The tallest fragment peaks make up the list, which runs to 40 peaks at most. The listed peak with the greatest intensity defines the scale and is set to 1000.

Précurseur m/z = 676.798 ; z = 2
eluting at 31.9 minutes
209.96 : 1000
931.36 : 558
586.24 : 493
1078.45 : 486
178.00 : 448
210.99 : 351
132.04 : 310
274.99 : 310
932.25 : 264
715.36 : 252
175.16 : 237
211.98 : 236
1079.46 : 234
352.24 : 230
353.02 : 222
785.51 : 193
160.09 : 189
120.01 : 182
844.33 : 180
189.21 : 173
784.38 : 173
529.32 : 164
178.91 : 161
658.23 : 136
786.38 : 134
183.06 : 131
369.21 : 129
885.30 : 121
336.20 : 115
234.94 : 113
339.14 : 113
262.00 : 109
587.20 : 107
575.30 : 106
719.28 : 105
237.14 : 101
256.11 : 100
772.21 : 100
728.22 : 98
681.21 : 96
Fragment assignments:
y1 +R 175.16
y5 529.32
y6 +G 586.24
y7 +E 715.36
y8 +E 844.33
y9 +S 931.36
y10 +F 1078.45
b2 +NC(+57.02) 274.99
y2-H2O 256.11
imm(F) 120.01
y6 isotope 587.20
y9 isotope 932.25
y10 isotope 1079.46
Top hit: NC(+57.02)FSEEGPSAVR, 0.99
Modified residues: carbamidomethylation on C2
Elemental formula: C55H85N17O21S
Monoisotopic mass: 1351.5827 Da
Share of listed intensity explained: 40%
Neutral mass: 1351.581 Da
Order not fixed by the main ion series: N1-C2, P8-V11

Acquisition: The protein sample was treated with trypsin for digestion. Dissociation method: HCD. Fragment masses are of low resolution, good to about 0.5 m/z.